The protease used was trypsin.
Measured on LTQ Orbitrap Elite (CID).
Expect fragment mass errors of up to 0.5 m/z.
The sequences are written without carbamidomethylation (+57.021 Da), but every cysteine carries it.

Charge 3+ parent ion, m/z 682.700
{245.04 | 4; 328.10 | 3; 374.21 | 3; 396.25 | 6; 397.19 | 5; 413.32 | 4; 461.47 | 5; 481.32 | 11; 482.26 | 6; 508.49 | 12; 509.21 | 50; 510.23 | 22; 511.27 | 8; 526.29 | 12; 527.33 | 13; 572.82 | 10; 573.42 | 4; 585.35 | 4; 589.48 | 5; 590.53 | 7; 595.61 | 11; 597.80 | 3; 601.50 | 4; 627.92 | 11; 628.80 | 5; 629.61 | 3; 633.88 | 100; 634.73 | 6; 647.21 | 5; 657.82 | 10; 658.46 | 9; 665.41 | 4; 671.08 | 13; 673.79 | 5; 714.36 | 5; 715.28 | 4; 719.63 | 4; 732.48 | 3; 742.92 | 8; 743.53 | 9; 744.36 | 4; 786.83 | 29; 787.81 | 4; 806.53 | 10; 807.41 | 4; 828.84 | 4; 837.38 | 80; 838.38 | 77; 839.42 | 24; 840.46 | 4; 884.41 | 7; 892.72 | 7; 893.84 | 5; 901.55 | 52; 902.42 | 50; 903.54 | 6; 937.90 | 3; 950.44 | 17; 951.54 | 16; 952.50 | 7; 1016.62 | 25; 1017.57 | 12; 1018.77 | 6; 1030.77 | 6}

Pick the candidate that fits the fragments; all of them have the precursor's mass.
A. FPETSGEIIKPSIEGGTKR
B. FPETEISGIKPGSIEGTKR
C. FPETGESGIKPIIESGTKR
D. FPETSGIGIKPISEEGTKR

FPETSGIGIKPISEEGTKR (D). Matched b and y ions per candidate: 10 for A, 10 for B, 9 for C and 20 for D.

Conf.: 99%
Peak labels: 374.21 b3+, 461.47 y4+, 509.21 y9++, 572.82 y10++, 590.53 y5+, 633.88 y18+++, 657.82 y12++, 732.48 b7+, 742.92 y14++, 786.83 y15++, 806.53 y7+, 807.41 y7+ iso1, 837.38 y16++, 901.55 y17++, 950.44 y18++, 1016.62 y9+, 1017.57 y9+ iso1, 1030.77 b10+